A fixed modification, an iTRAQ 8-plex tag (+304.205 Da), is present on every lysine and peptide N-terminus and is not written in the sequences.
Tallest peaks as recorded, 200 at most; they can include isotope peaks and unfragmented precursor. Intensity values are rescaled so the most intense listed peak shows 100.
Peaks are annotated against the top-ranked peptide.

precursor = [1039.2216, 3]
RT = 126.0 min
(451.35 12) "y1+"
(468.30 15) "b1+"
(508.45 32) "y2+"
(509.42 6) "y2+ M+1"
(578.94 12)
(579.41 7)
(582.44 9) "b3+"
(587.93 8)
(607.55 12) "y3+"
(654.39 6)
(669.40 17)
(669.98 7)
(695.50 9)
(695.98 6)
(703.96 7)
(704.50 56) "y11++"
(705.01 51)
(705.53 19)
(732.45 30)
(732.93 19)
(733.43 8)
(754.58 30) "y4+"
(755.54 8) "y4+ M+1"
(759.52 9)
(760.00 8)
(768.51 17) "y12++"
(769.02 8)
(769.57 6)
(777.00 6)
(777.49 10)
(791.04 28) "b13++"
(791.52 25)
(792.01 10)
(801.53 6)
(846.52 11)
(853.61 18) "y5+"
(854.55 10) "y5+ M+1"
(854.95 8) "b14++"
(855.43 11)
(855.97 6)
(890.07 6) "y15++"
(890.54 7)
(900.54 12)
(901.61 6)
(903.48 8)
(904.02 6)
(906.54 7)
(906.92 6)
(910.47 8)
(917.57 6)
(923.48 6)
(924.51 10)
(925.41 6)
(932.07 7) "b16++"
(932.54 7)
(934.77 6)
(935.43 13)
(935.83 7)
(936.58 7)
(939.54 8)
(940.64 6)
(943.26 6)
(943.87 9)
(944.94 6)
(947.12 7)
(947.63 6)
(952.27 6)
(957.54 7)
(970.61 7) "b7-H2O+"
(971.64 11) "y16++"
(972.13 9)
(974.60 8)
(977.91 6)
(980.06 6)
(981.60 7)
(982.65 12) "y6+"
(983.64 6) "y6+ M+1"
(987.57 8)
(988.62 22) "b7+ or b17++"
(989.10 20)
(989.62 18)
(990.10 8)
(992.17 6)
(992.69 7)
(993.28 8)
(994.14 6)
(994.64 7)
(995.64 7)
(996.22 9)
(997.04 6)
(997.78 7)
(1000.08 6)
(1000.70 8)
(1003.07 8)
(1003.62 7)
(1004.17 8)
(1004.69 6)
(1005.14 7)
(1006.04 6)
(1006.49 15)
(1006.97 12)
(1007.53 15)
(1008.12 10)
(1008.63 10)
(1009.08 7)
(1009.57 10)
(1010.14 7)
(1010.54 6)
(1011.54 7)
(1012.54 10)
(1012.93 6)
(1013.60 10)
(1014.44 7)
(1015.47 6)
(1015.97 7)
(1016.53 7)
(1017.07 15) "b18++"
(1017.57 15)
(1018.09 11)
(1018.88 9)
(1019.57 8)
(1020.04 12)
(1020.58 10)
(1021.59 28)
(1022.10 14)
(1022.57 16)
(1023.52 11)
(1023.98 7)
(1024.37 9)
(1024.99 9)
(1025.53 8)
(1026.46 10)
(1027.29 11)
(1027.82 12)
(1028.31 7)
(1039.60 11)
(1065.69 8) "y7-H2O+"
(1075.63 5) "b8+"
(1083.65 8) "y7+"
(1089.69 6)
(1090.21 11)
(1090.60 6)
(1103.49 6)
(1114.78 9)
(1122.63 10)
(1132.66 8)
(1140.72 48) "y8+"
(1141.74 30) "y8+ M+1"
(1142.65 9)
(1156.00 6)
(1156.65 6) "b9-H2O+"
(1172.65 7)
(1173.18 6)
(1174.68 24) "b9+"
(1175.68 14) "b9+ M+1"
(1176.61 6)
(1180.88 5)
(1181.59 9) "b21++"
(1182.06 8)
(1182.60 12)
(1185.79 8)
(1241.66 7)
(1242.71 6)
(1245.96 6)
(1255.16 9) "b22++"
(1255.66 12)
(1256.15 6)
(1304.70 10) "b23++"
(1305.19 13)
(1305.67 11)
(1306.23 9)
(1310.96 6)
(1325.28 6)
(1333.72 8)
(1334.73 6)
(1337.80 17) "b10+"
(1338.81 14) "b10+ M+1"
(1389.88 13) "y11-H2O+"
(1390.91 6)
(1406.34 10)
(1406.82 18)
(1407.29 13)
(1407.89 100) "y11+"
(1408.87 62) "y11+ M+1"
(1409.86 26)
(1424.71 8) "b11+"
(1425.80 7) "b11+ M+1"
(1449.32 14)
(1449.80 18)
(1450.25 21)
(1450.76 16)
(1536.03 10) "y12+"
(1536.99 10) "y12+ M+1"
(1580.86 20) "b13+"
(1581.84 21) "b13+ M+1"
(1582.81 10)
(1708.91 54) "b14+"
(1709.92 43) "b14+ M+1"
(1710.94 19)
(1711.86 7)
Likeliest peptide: YGGPPPDSVYSGVQPGIGTEVFVGK
How sure: firm
Mods: only the fixed ones
Precursor error: -1.8 ppm
Bond coverage: 17 of 24
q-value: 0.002
Neutral mass: 3114.643 Da
Residues the ladder does not order: P4-S8, G12-V13, P15-G16

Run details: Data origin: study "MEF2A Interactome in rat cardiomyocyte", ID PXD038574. Organism(s): Rattus norvegicus. Conditions of this sample: strain: Sprague Dawley; material: primary neonatal cardiomyocytes; treatment: anti-Flag immunoprecipitation; medium: DMEM/F12 with 10% fetal bovine serum; mixed conditions: 3 Flag-MEF2A transfected and 3 non-transfected control IPs. Protease used: trypsin. Instrument = Orbitrap Fusion; fragmentation = CID. Low-resolution MS/MS; allow 0.5 m/z on fragment masses.